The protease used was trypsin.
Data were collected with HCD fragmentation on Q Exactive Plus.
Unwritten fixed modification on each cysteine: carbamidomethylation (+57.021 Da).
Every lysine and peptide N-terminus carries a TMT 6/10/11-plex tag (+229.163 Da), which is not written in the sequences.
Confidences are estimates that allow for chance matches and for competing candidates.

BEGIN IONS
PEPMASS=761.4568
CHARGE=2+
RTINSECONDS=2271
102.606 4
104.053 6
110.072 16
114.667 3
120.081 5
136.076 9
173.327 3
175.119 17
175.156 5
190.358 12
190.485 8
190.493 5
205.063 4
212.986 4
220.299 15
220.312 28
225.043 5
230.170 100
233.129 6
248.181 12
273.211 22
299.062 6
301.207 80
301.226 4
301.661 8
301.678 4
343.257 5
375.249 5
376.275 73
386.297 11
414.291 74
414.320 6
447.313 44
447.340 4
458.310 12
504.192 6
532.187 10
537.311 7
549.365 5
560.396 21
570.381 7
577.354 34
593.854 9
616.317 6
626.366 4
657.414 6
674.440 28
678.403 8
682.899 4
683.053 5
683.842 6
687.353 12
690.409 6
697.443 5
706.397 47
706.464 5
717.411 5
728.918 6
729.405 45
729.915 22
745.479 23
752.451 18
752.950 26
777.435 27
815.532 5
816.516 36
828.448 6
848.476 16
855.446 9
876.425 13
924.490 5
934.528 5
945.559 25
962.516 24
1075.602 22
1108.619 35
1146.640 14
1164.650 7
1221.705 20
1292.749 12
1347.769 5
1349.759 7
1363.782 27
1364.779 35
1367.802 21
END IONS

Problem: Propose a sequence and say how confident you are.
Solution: {"ALYEAANLAK": "very high"}

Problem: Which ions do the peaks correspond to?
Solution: {"immonium Y": 136.076, "cleaved tag": 230.170, "a(1)": 273.211, "b(1)": 301.207, "y(1)": 376.275, "a(2)": 386.297, "b(2)": 414.291, "y(2)": 447.313, "a(3)": 549.365, "y(3)": 560.396, "b(3)": 577.354, "y(4)-NH3": 657.414, "y(4)": 674.440, "a(4)": 678.403, "b(4)": 706.397, "y(5)": 745.479, "precursor-H2O²⁺": 752.451, "precursor-NH3²⁺": 752.950, "b(5)": 777.435, "y(6)": 816.516, "b(6)": 848.476, "y(7)": 945.559, "b(7)": 962.516, "b(8)": 1075.602, "y(8)": 1108.619, "b(9)": 1146.640, "y(9)": 1221.705}

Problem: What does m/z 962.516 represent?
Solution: It is b(7) at m/z 962.516: the first 7 residues (ALYEAAN), charge 1+.